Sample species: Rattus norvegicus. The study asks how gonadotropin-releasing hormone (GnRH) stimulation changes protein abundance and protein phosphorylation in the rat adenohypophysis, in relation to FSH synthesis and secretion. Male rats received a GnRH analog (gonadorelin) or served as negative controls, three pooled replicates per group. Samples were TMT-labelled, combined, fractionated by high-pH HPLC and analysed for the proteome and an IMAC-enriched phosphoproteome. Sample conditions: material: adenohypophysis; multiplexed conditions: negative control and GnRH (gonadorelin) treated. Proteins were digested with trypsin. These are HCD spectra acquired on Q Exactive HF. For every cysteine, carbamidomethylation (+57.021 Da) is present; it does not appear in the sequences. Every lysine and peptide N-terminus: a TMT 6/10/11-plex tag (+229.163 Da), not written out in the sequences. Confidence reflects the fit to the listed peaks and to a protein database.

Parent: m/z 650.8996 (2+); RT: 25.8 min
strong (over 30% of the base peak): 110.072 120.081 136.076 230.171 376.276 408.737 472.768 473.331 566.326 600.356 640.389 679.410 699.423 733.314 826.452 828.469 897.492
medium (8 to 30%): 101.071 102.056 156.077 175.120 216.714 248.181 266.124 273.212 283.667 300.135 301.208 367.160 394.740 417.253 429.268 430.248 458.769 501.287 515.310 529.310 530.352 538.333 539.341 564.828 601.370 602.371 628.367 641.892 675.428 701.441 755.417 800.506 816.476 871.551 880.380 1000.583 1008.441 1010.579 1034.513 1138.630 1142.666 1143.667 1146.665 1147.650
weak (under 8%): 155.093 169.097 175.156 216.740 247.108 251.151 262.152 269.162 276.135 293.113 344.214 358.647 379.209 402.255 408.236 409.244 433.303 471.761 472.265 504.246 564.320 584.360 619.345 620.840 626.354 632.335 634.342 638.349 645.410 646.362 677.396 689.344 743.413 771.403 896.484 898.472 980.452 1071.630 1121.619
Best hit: AEAVVEPK, very high
Monoisotopic mass: 1299.7804 Da; Mass error: +3.3 ppm; Intensity explained: 27%; Source protein: Peptidylglycine alpha-amidating monooxygenase (Pam, P14925); Termini: one end was not made by the enzyme
Explained peaks: E immonium = 102.056 | intact tag = 230.171 | a1 = 273.212 | b1 = 301.208 | y1 = 376.276 | a2 = 402.255 | b2 = 430.248 | y2 = 473.331 | b3 = 501.287 | y3-18 = 584.360 | b4 = 600.356 | y3 = 602.371 | parent-18^2 = 641.892 | b5 = 699.423 | y4 = 701.441 | y5 = 800.506 | b6 = 828.469 | y6 = 871.551 | y7 = 1000.583